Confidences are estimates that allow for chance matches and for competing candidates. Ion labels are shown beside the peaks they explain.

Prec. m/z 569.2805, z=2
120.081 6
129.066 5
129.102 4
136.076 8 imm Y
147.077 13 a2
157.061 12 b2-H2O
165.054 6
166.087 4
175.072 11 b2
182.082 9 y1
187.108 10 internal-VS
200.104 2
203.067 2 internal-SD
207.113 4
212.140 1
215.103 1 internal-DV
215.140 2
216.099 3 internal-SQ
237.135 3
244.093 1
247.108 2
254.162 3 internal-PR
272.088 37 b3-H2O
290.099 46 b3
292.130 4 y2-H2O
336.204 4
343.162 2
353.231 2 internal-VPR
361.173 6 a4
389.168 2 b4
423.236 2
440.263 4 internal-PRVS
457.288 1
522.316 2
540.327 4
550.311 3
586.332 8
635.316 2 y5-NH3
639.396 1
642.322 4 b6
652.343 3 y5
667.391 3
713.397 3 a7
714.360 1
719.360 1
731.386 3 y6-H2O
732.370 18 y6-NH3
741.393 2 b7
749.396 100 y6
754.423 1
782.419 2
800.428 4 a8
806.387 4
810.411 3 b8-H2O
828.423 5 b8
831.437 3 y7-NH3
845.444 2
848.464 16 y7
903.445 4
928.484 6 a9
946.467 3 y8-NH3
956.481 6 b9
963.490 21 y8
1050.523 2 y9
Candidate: SSDVPRVSQY (secure, 99%)
Monoisotopic mass: 1136.5462 Da
Explained intensity: 81%
Bond coverage: 9 of 9
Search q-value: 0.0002
Protein's organism: Caenorhabditis elegans
Cleavage: one end was not made by the enzyme
Order taken from the database: none

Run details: Species of origin: Caenorhabditis elegans. The proteins underwent chymotrypsin digestion.